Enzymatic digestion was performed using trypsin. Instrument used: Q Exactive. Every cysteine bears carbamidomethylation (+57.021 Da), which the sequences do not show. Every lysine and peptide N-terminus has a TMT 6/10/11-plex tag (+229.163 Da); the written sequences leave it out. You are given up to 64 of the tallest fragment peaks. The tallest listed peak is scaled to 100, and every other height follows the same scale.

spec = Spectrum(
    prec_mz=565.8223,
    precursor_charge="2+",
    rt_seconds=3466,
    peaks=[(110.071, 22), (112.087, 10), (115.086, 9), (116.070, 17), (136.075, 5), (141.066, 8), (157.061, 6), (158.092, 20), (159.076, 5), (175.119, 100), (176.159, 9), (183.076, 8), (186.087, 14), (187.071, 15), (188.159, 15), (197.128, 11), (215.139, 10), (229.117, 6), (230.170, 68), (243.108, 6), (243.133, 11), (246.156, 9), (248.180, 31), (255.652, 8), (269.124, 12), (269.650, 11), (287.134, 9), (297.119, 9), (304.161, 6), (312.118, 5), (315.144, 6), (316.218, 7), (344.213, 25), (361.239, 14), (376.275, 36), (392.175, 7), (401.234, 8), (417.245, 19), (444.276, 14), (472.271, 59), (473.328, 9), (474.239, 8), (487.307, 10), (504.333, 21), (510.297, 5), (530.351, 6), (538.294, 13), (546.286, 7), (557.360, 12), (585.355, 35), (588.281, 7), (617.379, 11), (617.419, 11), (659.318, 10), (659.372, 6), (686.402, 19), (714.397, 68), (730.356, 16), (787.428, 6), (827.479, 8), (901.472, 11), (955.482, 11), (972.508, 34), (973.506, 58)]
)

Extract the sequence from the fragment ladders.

The precursor, m/z 565.8223 with charge state 2+, has neutral mass 1129.630 Da.

The y series goes from the C-terminus, and its starting value is water plus a proton (19.018):
y1 175.119: +156.101 = R
y2 304.161: +129.042 = E
y3 417.245: +113.084 = L/I
y4 546.286: +129.041 = E
y5 659.372: +113.086 = L/I
y6 787.428: +128.056 = Q
Taking the last y ion from MH+ leaves 343.21 = N with the terminal +229.16

b ladder from the N-terminus, baseline proton = 1.007:
b1 344.213: +343.206 = N with the terminal +229.16
b2 472.271: +128.058 = Q
b3 585.355: +113.084 = L/I
b4 714.397: +129.042 = E
b5 827.479: +113.082 = L/I
Gap from the last b ion to MH+ - H2O: 285.15 = a gap (could be E + R, or V + W, in either order)

The peptide that matches is NQLEIER, with a calculated mass of 1129.629 Da. Note that the steps do not separate L from I.

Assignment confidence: 99%
Annotated peaks:
m/z 112.087: imm R-NH3
m/z 158.092: y1-NH3
m/z 175.119: y1
m/z 230.170: tag ion
m/z 287.134: y2-NH3
m/z 304.161: y2
m/z 316.218: a1
m/z 344.213: b1
m/z 417.245: y3
m/z 444.276: a2
m/z 472.271: b2
m/z 546.286: y4
m/z 557.360: a3
m/z 585.355: b3
m/z 659.372: y5
m/z 686.402: a4
m/z 714.397: b4
m/z 787.428: y6
m/z 827.479: b5